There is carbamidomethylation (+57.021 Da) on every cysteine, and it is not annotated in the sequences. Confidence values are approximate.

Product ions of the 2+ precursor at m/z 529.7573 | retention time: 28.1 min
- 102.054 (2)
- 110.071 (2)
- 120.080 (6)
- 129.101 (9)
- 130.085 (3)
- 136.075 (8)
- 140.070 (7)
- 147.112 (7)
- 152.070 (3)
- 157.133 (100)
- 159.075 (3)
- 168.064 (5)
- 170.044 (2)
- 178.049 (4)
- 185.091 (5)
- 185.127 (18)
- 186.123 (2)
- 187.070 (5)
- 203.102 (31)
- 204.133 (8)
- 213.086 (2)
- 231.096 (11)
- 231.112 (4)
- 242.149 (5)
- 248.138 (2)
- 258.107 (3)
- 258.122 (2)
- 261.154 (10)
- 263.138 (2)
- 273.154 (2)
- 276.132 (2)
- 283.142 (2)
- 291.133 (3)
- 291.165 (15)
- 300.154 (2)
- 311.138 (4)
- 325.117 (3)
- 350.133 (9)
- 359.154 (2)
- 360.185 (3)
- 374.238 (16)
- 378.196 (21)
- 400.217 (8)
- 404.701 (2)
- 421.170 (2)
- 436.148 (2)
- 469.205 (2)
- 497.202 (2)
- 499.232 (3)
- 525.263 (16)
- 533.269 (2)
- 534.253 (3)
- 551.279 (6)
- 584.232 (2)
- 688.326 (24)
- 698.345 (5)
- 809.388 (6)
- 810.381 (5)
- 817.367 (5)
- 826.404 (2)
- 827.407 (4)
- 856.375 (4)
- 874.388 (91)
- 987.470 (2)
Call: AIGEYFSSGK - 99%
Modifications: none
Precursor mass error: -7.5 ppm
Share of listed intensity explained: 69%
Bonds covered: 9 of 9
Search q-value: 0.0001
Protein match: Deoxyguanosinetriphosphate triphosphohydrolase (Fjoh_1521, A5FJS0)
Location: 129-138
Residues whose order the peaks leave open: none
What each peak is: immonium E (102.054), immonium F (120.080), y1-H2O+ (129.101), y1-NH3+ (130.085), immonium Y (136.075), y1+ (147.112), a2+ (157.133), internal GE-CO (159.075), b2+ (185.127), y2-H2O+ (186.123), internal GE (187.070), y2+ (204.133), b3+ (242.149), y5++ (263.138), y3-H2O+ (273.154), internal YF-CO (283.142), y3+ (291.165), internal IGE (300.154), internal YF (311.138), internal GEY (350.133), y4-H2O+ (360.185), y4+ (378.196), internal GEYF (497.202), y5+ (525.263), b5+ (534.253), y6+ (688.326), y7+ (817.367), y8-H2O+ (856.375), y8+ (874.388), y9+ (987.470)

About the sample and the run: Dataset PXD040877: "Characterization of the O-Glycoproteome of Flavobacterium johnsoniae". This sample is of Flavobacterium johnsoniae UW101 origin. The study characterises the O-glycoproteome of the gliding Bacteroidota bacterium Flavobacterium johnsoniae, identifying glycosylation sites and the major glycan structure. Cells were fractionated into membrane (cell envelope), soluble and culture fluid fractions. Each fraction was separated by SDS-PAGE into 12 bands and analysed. Experimental condition: strain: UW101; material: soluble fraction; extract: SDS-PAGE gel bands, trypsin digest. The peptides come from proteins digested with trypsin. Mass spectrometer: Orbitrap Fusion Lumos.